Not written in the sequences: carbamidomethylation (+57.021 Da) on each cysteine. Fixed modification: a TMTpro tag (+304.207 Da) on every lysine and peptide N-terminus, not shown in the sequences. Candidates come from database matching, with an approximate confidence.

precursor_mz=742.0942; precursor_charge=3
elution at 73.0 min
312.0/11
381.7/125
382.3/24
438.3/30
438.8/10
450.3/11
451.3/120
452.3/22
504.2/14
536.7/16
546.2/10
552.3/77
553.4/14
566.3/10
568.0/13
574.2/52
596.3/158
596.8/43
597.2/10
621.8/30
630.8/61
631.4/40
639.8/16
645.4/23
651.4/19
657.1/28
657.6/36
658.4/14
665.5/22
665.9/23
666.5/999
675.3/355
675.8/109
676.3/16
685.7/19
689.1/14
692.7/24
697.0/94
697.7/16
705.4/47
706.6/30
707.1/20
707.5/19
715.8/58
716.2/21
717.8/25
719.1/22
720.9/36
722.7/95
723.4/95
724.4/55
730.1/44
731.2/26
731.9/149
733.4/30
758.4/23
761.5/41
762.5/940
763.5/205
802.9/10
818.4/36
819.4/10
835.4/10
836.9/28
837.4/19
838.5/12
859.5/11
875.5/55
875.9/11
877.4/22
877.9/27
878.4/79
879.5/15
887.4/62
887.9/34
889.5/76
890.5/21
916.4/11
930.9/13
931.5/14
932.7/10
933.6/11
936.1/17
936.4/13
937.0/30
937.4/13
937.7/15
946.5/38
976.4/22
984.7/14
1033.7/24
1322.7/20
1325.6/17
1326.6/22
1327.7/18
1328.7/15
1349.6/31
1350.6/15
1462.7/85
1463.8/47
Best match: DDAVLASNTSAIPITK 99%
Matched intensity: 69%
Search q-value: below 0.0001
Neutral mass: 2223.261 Da
Assigned peaks:
m/z 381.7: y4(2+)
m/z 438.3: y5(2+)
m/z 451.3: y1
m/z 452.3: y1 isotope
m/z 552.3: y2
m/z 553.4: y2 isotope
m/z 596.3: b9(2+)
m/z 630.8: b10-H2O(2+)
m/z 665.5: y3
m/z 666.5: b11-H2O(2+)
m/z 675.3: b11(2+)
m/z 705.4: b4
m/z 722.7: b12-H2O(2+)
m/z 731.9: b12(2+)
m/z 762.5: y4
m/z 763.5: y4 isotope
m/z 818.4: b5
m/z 819.4: b5 isotope
m/z 875.5: y5
m/z 878.4: b15-H2O(2+)
m/z 889.5: b6
m/z 890.5: b6 isotope
m/z 946.5: y6
m/z 976.4: b7
m/z 1033.7: y7
m/z 1349.6: b11
m/z 1350.6: b11 isotope
m/z 1462.7: b12
m/z 1463.8: b12 isotope

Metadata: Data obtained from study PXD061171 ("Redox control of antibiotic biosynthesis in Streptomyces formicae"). The biological material was derived from Streptomyces formicae. The study examines how the formicamycin biosynthetic gene cluster in Streptomyces formicae is regulated by its pathway-specific regulators, including the redox-sensitive MarR-family repressor ForJ. Whole-cell proteomics compared wild type with a forJ deletion mutant grown on solid medium, using TMT16plex multiplexing with high-pH reversed-phase fractionation. Proteins were digested with trypsin. Precursors were fragmented using CID; instrument: Orbitrap Eclipse. Expect fragment mass errors of up to 0.5 m/z.